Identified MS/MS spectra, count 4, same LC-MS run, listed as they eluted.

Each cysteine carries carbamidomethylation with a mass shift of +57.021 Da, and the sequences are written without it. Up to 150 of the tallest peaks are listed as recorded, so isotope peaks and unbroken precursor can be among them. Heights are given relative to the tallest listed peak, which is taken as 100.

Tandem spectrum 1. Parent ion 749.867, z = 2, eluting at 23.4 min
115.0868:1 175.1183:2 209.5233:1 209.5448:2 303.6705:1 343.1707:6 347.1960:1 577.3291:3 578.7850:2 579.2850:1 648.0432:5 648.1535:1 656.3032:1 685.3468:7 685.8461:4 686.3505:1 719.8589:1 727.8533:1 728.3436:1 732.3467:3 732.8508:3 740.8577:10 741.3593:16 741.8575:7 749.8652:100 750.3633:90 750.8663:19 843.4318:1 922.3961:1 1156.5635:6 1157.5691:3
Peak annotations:
* 749.8652 = p++
* 750.3633 = p++ 13C
* 750.8663 = p++ 13C2
* 741.3593 = p-NH3++
* 740.8577 = p-H2O++
* 741.8575 = p-NH3++ 13C
* 685.3468 = y12++
* 1156.5635 = y10
* 343.1707 = b3
* 685.8461 = y12++ 13C
* 1157.5691 = y10 13C
* 577.3291 = y5
* 175.1183 = y1
* 578.7850 = y10++
* 922.3961 = b8
* 843.4318 = y7
* 656.3032 = b6
* 686.3505 = y12++ 13C2
* 579.2850 = y10++ 13C
Possible sequences:
1. EGRPSEHETLTSR, probability 90%
Theoretical neutral mass: 1497.7172 Da | Order not shown by the fragments: G2-R3, P4-E6, H7-E8, T9-S12

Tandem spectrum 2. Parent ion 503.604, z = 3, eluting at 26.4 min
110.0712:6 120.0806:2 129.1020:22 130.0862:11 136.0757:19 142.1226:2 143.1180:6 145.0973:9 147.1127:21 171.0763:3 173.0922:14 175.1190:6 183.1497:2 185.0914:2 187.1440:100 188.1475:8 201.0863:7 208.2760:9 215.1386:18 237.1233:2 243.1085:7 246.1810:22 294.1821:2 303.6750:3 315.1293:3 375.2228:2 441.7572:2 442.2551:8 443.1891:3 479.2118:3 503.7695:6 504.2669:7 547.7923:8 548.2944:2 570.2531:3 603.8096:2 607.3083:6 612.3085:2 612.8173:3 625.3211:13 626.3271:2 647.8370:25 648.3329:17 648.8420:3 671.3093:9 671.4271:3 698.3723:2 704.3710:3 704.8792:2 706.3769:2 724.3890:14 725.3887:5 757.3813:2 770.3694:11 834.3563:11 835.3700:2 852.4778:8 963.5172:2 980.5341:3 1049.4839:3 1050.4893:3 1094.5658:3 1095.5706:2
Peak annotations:
* 187.1440 = a2
* 647.8370 = y11++
* 129.1020 = y1-H2O
* 246.1810 = y2
* 147.1127 = y1
* 136.0757 = imm Y
* 215.1386 = b2
* 648.3329 = y11++ 13C
* 173.0922 = AE-CO internal
* 724.3890 = y6
* 625.3211 = y5
* 130.0862 = y1-NH3
* 188.1475 = a2 13C
* 852.4778 = y7
* 547.7923 = y9++
* 201.0863 = AE internal
* 243.1085 = NQ internal
* 607.3083 = y5-H2O
* 725.3887 = y6 13C
* 704.3710 = y12++
* 443.1891 = AENQ internal
* 479.2118 = VSYE internal
* 315.1293 = AEN internal
* 1094.5658 = y9
* 980.5341 = y8
* 548.2944 = y9++ 13C
* 626.3271 = y5 13C
* 704.8792 = y12++ 13C
* 612.3085 = y10++
* 706.3769 = y6-H2O
* 603.8096 = y10-NH3++
* 963.5172 = y8-NH3
* 1095.5706 = y9 13C
* 375.2228 = y3
Possible sequences:
1. TLAENQKVSYEVK, probability 99%
Theoretical neutral mass: 1507.7882 Da | Order not shown by the fragments: S9-Y10

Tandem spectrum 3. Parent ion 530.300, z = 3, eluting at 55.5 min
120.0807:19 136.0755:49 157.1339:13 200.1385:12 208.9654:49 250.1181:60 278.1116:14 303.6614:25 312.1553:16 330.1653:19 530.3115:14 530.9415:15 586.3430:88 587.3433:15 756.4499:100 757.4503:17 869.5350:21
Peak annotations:
* 756.4499 = y6
* 586.3430 = y4
* 250.1181 = a2
* 136.0755 = imm Y
* 869.5350 = y7
* 330.1653 = IDT internal
* 757.4503 = y6 13C
* 312.1553 = IDT-H2O internal
* 587.3433 = y4 13C
* 278.1116 = b2
Possible sequences:
1. NYIDTLIGLPWRK, probability 90%
Theoretical neutral mass: 1587.8773 Da | Order not shown by the fragments: N1-Y2, I3-L6, G8-L9, P10-K13

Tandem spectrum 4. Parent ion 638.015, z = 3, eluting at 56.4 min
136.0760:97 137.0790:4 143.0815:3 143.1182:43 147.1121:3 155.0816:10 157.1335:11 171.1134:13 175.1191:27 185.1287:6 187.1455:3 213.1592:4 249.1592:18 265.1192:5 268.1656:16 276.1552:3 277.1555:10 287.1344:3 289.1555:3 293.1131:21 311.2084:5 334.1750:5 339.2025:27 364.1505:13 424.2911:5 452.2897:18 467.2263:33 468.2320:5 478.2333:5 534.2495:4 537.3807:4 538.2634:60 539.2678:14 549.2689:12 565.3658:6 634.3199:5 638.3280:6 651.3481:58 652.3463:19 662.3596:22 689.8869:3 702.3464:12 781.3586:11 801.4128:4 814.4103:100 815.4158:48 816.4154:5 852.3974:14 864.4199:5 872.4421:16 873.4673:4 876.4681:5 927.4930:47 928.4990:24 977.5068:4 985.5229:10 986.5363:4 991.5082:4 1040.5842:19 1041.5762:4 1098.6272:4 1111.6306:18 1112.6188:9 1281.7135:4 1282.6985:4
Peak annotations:
* 814.4103 = y6
* 136.0760 = imm Y
* 538.2634 = y4
* 651.3481 = y5
* 815.4158 = y6 13C
* 927.4930 = y7
* 143.1182 = a2
* 467.2263 = y3
* 175.1191 = y1
* 339.2025 = APGL internal
* 928.4990 = y7 13C
* 293.1131 = YE internal
* 652.3463 = y5 13C
* 1040.5842 = y8
* 1111.6306 = y9
* 249.1592 = IY-CO internal
* 452.2897 = PGLAL internal
* 268.1656 = PGL internal
* 872.4421 = b9
* 539.2678 = y4 13C
* 364.1505 = YEA internal
* 171.1134 = b2
* 157.1335 = LA-CO internal
* 155.0816 = PG internal
* 277.1555 = IY internal
* 985.5229 = b10
* 185.1287 = LA internal
* 816.4154 = y6 13C2
* 265.1192 = YE-CO internal
* 468.2320 = y3 13C
* 334.1750 = b3
* 634.3199 = y5-NH3
* 801.4128 = b8
* 534.2495 = b5
* 1098.6272 = b11
* 1281.7135 = y11
* 137.0790 = imm Y 13C
* 689.8869 = y12++
* 287.1344 = y2-NH3
Possible sequences:
1. GIYEAPGLALLYIAYER, probability 99%
Theoretical neutral mass: 1911.0142 Da | Order not shown by the fragments: G1-I2, E4-A5, G7-L8, Y15-E16

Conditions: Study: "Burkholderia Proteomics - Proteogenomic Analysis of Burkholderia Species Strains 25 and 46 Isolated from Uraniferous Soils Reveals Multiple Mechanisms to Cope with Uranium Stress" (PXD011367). Organism of origin: Burkholderia sp. H5.7(2011). Sample details: strain: SRS-46; genome: SAMN08567954; material: cells; treatment: untreated (no uranium); dose: 0 µM uranium; time: 1 day; medium: 4 M medium with 0.04% yeast extract. Proteolysis was carried out with trypsin. The mass spectrometer was Q Exactive.